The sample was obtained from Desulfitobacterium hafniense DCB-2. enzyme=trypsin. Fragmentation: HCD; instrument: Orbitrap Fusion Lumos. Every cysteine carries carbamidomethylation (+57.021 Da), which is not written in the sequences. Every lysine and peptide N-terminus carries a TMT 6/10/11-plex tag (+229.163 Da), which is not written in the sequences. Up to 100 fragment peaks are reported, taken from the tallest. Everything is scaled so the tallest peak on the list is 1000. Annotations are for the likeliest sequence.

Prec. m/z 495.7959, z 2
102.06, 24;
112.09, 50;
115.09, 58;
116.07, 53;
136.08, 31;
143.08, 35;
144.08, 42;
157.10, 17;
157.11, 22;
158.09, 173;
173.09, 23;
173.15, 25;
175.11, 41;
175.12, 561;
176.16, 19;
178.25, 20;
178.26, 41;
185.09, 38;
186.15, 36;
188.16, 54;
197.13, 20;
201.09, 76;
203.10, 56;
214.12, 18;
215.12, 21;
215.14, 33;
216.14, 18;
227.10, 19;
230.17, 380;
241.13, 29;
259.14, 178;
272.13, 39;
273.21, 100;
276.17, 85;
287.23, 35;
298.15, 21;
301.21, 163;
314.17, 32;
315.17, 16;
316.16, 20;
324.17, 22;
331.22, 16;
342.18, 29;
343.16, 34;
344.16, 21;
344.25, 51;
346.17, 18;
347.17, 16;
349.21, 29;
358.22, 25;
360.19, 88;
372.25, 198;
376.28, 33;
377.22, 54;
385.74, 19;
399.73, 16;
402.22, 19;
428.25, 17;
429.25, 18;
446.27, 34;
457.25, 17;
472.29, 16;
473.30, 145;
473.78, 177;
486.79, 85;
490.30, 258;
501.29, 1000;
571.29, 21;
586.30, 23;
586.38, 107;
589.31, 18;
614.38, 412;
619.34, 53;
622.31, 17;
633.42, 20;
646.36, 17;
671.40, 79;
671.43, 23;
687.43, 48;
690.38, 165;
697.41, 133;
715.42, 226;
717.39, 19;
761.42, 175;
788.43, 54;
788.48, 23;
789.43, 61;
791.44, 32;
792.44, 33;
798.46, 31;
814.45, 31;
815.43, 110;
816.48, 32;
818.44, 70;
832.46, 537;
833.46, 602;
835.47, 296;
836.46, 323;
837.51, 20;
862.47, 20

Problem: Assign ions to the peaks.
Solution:
m/z 102.06: immonium E
m/z 112.09: immonium R-NH3
m/z 157.11: y1-H2O
m/z 158.09: y1-NH3
m/z 173.09: internal AE-CO
m/z 175.11: internal TT-CO
m/z 175.12: y1
m/z 185.09: internal TT-H2O
m/z 197.13: internal IT-H2O
m/z 201.09: internal AE
m/z 203.10: internal TT
m/z 215.14: internal IT
m/z 230.17: tag ion
m/z 259.14: y2-NH3
m/z 273.21: a1
m/z 276.17: y2
m/z 301.21: b1
m/z 314.17: internal AEI
m/z 344.25: a2
m/z 360.19: y3-NH3
m/z 372.25: b2
m/z 377.22: y3
m/z 472.29: y4-H2O
m/z 473.30: a3
m/z 486.79: prec-H2O++
m/z 490.30: y4
m/z 501.29: b3
m/z 586.38: a4
m/z 614.38: b4
m/z 619.34: y5
m/z 687.43: a5
m/z 690.38: y6
m/z 697.41: b5-H2O
m/z 715.42: b5
m/z 788.48: a6
m/z 798.46: b6-H2O
m/z 816.48: b6

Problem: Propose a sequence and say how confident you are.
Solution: AAEITTR
How sure: very high